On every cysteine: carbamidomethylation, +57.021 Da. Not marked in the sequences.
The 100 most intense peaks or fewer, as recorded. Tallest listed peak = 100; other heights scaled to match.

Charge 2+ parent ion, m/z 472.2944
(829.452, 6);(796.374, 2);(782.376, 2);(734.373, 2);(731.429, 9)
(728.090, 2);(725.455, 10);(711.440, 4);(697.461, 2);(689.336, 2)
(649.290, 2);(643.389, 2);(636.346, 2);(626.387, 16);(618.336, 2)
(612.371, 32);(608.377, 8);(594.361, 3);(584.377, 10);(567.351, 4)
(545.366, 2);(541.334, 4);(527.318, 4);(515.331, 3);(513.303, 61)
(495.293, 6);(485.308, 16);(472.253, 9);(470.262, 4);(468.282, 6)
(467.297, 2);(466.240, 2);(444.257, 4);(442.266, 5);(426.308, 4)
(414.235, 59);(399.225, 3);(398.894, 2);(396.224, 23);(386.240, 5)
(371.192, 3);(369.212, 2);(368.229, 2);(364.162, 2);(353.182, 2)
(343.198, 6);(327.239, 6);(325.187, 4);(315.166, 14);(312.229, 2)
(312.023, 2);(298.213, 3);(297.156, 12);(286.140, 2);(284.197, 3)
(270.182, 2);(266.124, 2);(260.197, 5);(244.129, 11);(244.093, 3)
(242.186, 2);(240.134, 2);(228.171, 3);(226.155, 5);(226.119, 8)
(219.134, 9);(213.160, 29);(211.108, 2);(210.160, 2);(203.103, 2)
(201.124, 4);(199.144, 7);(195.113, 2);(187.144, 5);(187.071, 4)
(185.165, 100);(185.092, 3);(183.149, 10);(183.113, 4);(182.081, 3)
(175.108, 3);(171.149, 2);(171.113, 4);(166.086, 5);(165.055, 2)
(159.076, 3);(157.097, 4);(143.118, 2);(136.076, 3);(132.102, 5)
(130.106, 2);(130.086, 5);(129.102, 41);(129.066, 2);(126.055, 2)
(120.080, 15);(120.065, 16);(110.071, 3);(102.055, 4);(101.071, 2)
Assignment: LVADKVVVT (probable)
PTMs: none; Chemical formula: C43H78N10O13; Calculated mass: 942.5750 Da; Explained intensity: 42%; Cleavages seen: 7 of 8; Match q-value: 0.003; Species: Caenorhabditis elegans; Observed mass: 942.574 Da; Peptide ends: one end was not made by the enzyme; Order taken from the database: L1-V2
Explained peaks: 120.065: y1, 219.134: y2, 545.366: y5, 731.429: y7, 213.160: b2, 284.197: b3, 399.225: b4, 527.318: b5, 626.387: b6, 725.455: b7, 102.055: y1-H2O, 201.124: y2-H2O, 608.377: b6-H2O, 185.165: a2, 697.461: a7, 286.140: VAD internal, 298.213: VVV internal, 315.166: ADK internal, 327.239: KVV internal, 343.198: DKV internal, 414.235: VADK internal, 426.308: KVVV internal, 442.266: DKVV internal

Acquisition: Taxon: Caenorhabditis elegans. Experimental condition: strain: syp-4::ha(ie29); gfp::cosa-1(meIs8); genotype: HA-tagged SYP-4, GFP-tagged COSA-1; material: meiotic nuclei from germline; time: young adult (48 hours after L1); medium: peptone-enriched nematode growth medium with E. coli OP50; treatment: bait: anti-HA antibody (SYP-4::HA); extract: anti-HA immunoprecipitation, in-gel digestion. Proteins were proteolysed with chymotrypsin.